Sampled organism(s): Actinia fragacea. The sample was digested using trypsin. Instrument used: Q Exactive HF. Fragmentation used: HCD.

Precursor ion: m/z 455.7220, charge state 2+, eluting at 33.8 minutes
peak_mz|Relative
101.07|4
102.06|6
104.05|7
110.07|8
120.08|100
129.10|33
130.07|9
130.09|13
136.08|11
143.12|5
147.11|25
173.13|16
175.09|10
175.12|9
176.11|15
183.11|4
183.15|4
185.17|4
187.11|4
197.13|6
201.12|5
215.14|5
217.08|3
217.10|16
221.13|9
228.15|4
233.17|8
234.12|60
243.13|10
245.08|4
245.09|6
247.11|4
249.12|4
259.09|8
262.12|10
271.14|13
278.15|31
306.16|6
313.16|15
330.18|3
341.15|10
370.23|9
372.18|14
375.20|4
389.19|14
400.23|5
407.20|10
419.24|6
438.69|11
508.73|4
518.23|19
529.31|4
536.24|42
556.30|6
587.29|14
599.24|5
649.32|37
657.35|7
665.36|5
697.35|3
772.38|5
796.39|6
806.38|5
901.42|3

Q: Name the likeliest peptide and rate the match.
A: NFIEEMK
Probability correct: 0.99
Alternative assignments: none close

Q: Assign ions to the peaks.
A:
102.06: imm E
104.05: imm M
120.08: imm F
129.10: y1-H2O
130.09: y1-NH3
147.11: y1
215.14: internal IE-CO
234.12: a2
243.13: internal IE
245.09: b2-NH3
259.09: internal EE
262.12: b2
278.15: y2
372.18: internal IEE
375.20: b3
389.19: y3-H2O
407.20: y3
518.23: y4-H2O
536.24: y4
649.32: y5
796.39: y6

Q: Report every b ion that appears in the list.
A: b2 and b3.

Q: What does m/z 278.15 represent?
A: m/z 278.15 represents y2, namely the last 2 residues (MK), charge 1+.